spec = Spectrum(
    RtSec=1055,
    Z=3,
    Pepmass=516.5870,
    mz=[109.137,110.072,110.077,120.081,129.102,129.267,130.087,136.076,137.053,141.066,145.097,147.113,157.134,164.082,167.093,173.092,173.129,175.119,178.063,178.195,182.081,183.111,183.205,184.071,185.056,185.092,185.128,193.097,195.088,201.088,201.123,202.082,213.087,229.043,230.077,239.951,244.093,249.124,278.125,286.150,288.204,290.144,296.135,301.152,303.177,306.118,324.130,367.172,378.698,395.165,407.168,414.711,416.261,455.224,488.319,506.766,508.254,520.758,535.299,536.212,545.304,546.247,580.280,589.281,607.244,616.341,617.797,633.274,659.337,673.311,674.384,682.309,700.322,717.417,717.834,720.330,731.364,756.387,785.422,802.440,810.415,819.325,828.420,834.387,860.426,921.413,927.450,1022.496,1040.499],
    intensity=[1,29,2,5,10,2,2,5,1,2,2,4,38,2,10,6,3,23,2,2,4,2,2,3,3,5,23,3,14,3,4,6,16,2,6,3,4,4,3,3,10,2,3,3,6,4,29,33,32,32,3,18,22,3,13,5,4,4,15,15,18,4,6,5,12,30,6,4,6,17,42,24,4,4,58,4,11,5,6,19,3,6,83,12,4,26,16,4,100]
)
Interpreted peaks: 175.119 (y1 +R), 303.177 (y2 +Q), 416.261 (y3 +L), 545.304 (y4 +E), 616.341 (y5 +A), 731.364 (y6 +D), 828.420 (y7 +P), 414.711 (y7^2+), 1040.499 (y9 +PD), 520.758 (y9^2+), 589.281 (y10^2+ +H), 617.797 (y11^2+ +G), 682.309 (y12^2+ +E), 717.834 (y13^2+ +A), 185.128 (b2 +LA), 508.254 (b5 +EGH), 720.330 (b7 +PD), 286.150 (y2-NH3), 810.415 (y7-H2O), 1022.496 (y9-H2O), 580.280 (y10-H2O^2+), 673.311 (y12-H2O^2+), 157.134 (a2), 167.093 (internal GH-CO), 173.092 (internal AE-CO), 185.092 (internal PD-CO), 195.088 (internal GH), 201.088 (internal AE), 213.087 (internal PD), 306.118 (internal EGH-H2O), 324.130 (internal EGH), 395.165 (internal AEGH), 407.168 (internal GHPD), 110.072 (immonium H)
Top hit: LAEGHPDPDAELQR 0.99
Mods: none | Molecular formula: C65H102N20O24 | Theoretical neutral mass: 1546.7376 Da | Error: +1.0 ppm | Bond coverage: 12 of 13 | Taxon: Homo sapiens

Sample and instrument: The sample was sourced from Homo sapiens. Sample details: run type: fraction series; strain: Hep3B; material: cells; health: hepatocellular carcinoma; method: Q Exactive, data-dependent LC-MS/MS; fraction: fraction 16. Fragmented by HCD.